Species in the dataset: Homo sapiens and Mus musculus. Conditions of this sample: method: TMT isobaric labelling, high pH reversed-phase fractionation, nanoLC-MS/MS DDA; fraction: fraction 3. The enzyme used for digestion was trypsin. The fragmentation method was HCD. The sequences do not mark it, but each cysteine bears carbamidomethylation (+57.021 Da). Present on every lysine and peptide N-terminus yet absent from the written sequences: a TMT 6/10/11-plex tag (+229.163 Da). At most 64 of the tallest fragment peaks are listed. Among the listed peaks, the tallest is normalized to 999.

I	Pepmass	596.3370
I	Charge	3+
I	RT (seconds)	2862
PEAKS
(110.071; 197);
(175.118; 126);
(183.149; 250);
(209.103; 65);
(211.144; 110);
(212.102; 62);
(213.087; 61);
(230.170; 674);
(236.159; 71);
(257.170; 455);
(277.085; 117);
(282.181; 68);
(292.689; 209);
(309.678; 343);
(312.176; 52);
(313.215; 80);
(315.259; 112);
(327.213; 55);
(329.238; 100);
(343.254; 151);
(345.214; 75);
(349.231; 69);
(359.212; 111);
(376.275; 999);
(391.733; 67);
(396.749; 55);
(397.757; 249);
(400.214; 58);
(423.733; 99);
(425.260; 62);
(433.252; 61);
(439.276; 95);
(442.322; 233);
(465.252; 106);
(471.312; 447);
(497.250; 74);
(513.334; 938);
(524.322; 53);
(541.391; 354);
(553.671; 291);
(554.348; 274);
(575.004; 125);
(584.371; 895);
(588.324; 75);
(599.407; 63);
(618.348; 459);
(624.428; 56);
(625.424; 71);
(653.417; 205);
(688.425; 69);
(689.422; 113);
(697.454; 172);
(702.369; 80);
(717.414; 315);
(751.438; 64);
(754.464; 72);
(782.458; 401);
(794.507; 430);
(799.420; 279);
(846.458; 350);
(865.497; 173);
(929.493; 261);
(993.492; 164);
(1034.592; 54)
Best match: LQM[Oxidation]VEM[Oxidation]PLAHK
Match confidence: 0.99
Chemical formula: C73[13C]8H137N17[15N]2O21S2; Precursor error: +0.3 ppm; Matched intensity: 71%; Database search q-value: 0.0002; From protein: Serpin H1 (Serpinh1, P19324); Observed mass: 1785.989 Da; Residues the ladder does not order: none
Fragment matches: 110.071 imm. H | 183.149 PL-CO internal | 209.103 AH internal | 211.144 PL internal | 230.170 intact tag | 257.170 y2++ | 277.085 EM[Oxidation] internal | 282.181 PLA internal | 292.689 y3++ | 315.259 a1 | 343.254 b1 | 349.231 y4++ | 376.275 y1 | 397.757 y5++ | 471.312 b2 | 513.334 y2 | 554.348 b3-CH4SO | 575.004 prec-CH4SO+++ | 584.371 y3 | 618.348 b3 | 653.417 b4-CH4SO | 689.422 a4 | 697.454 y4 | 717.414 b4 | 782.458 b5-CH4SO | 794.507 y5 | 846.458 b5 | 929.493 b6-CH4SO | 993.492 b6